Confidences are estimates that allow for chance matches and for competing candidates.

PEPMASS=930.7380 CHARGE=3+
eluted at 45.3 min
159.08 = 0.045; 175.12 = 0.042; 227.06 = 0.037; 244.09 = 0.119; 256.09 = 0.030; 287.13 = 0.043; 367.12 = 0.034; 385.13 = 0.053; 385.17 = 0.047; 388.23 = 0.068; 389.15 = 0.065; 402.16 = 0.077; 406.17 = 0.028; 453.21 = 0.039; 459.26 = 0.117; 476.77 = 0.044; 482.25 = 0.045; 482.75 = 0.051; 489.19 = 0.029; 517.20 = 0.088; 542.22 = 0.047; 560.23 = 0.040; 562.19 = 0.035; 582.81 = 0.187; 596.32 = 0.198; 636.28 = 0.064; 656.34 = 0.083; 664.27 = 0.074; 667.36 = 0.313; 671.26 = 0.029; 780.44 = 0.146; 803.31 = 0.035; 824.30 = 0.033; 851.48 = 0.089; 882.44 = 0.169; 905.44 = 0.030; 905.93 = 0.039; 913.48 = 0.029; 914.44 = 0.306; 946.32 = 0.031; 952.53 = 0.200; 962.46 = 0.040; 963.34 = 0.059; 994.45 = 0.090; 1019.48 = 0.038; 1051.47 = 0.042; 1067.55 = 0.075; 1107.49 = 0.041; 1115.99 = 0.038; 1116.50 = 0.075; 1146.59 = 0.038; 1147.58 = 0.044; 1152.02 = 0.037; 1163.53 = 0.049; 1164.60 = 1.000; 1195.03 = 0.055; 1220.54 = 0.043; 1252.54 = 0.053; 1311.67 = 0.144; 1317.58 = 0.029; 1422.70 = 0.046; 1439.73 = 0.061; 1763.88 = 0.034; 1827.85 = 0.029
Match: SAQDSAENC(cam)PSGM(ox)QFPDTAIAHANVR (confidence 99%)
Chemical formula: C113H176N36O43S2
Error: -7.6 ppm
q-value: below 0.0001
Observed mass: 2789.192 Da
Identified fragments:
- 159.08: b2
- 175.12: y1
- 244.09: int. QD
- 287.13: b3
- 385.13: b4-NH3
- 385.17: int. PDTA
- 388.23: y3
- 389.15: int. PSGM(ox)
- 402.16: b4
- 459.26: y4
- 476.77: y9++
- 489.19: b5
- 517.20: int. PSGM(ox)Q
- 542.22: b6-H2O
- 560.23: b6
- 582.81: y11++
- 596.32: y5
- 656.34: y12++
- 664.27: int. PSGM(ox)QF
- 667.36: y6
- 671.26: b7-H2O
- 780.44: y7
- 803.31: b8
- 851.48: y8
- 882.44: y17-CH4SO++
- 905.44: y17-H2O++
- 905.93: y17-NH3++
- 914.44: y17++
- 946.32: b9-NH3
- 952.53: y9
- 962.46: y18-CH4SO++
- 963.34: b9
- 994.45: y18++
- 1019.48: y19-CH4SO++
- 1051.47: y19++
- 1067.55: y10
- 1107.49: y20-NH3++
- 1115.99: y20++
- 1116.50: y20++ 13C
- 1146.59: y11-H2O
- 1147.58: y11-NH3
- 1164.60: y11
- 1195.03: y22++
- 1220.54: y23-CH4SO++
- 1252.54: y23++
- 1311.67: y12
- 1422.70: y13-NH3
- 1439.73: y13
- 1763.88: y17-CH4SO
- 1827.85: y17

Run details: The sample was digested using trypsin. Instrument used: Orbitrap Fusion Lumos. Fragmentation used: HCD.